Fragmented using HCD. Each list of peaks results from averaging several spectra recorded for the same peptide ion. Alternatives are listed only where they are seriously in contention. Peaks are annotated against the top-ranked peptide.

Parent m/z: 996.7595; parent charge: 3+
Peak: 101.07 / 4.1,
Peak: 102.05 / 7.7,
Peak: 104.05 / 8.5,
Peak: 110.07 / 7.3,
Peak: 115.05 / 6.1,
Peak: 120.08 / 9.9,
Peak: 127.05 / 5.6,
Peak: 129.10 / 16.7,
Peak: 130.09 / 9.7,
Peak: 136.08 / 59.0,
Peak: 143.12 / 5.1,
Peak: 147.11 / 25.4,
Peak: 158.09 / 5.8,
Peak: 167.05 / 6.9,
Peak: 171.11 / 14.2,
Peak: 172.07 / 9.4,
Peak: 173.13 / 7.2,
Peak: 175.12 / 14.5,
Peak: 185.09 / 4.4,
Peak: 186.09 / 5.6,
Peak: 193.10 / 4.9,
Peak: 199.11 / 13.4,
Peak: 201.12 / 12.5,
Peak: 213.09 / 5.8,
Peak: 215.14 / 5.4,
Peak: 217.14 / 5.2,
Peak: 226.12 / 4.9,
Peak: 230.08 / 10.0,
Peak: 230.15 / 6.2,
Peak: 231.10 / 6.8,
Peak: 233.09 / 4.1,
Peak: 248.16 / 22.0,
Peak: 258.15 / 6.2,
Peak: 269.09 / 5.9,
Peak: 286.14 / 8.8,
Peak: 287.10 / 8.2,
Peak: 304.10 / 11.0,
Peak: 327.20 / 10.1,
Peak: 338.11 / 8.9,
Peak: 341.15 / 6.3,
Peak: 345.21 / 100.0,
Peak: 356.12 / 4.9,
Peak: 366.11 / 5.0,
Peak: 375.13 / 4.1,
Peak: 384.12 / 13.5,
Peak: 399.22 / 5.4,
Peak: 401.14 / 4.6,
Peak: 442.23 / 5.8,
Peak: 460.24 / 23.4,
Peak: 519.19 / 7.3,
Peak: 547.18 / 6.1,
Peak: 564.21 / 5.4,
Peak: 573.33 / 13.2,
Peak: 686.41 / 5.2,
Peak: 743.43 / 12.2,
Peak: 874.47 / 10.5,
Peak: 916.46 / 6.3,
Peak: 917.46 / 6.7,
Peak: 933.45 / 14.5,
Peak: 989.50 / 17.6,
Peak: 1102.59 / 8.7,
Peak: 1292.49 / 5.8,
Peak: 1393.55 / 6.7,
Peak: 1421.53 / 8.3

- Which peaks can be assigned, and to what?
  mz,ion
147.11,y1
248.16,y2
345.21,y3
460.24,y4
573.33,y5
686.41,y6
743.43,y7
874.47,y8
989.50,y9
1102.59,y10
115.05,b2
230.08,b3
287.10,b4
401.14,b5
564.21,b6
1421.53,b14
129.10,y1-H2O
130.09,y1-NH3
230.15,y2-H2O
327.20,y3-H2O
442.23,y4-H2O
269.09,b4-H2O
384.12,b5-NH3
547.18,b6-NH3
143.12,int. GI-CO
158.09,int. NA-CO
171.11,int. GI
172.07,int. GN
185.09,int. DP-CO
186.09,int. NA
199.11,int. PT
213.09,int. DP
304.10,int. DMG
399.22,int. GILD
102.05,Imm-E
104.05,Imm-M
136.08,Imm-Y

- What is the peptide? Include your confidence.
  GGDGNYGYNAATEEYGNMIDMGILDPTK with a sodium ion in place of a proton (+21.982 Da); the site is not settled - 99%

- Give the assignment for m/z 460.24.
  Identity of m/z 460.24: y4 - the last 4 residues (DPTK), charge 1+.

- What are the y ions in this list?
  y1, y2, y3, y4, y5, y6, y7, y8, y9 and y10.

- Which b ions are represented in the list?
  b2, b3, b4, b5, b6 and b14.

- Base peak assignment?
  The ion at m/z 345.21 is y3, corresponding to the last 3 residues (PTK), charge 1+.